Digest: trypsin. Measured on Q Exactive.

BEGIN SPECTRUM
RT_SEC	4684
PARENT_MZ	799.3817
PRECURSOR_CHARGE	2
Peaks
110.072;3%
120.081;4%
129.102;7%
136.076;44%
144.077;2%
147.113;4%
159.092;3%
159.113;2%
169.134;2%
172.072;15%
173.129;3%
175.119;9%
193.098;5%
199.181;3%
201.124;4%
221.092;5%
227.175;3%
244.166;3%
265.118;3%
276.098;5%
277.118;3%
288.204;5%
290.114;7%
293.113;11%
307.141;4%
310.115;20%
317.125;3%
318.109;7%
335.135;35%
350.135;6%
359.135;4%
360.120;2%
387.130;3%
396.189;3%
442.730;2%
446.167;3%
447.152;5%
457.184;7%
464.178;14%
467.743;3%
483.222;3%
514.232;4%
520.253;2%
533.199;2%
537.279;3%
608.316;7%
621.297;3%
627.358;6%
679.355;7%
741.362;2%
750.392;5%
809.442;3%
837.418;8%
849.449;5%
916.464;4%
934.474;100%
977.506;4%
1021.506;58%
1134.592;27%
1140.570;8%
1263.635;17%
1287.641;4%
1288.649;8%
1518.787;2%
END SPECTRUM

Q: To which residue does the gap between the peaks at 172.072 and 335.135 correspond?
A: The match is tyrosine (Y): gap 163.063, residue mass 163.063.

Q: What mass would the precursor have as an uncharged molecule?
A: 1596.749 Da, from (m/z − 1.00728) × 2.

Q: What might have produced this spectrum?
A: {"NGYELSPSAAANFTR": "firm"}

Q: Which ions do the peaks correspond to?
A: immonium F 120.08, immonium Y 136.08, a2 144.08, b2 172.07, int LS-CO 173.13, y1 175.12, int GY-CO 193.10, int LS 201.12, int GY 221.09, int YE-CO 265.12, int YE 293.11, a3 307.14, b3-H2O 317.13, b3-NH3 318.11, b3 335.14, int GYE 350.14, b4-H2O 446.17, b4-NH3 447.15, b4 464.18, y9++ 467.74, y4-NH3 520.25, y4 537.28, y5 608.32, y6 679.36, y7 750.39, y8 837.42, y9-H2O 916.46, y9 934.47, y10 1021.51, y11 1134.59, y12 1263.64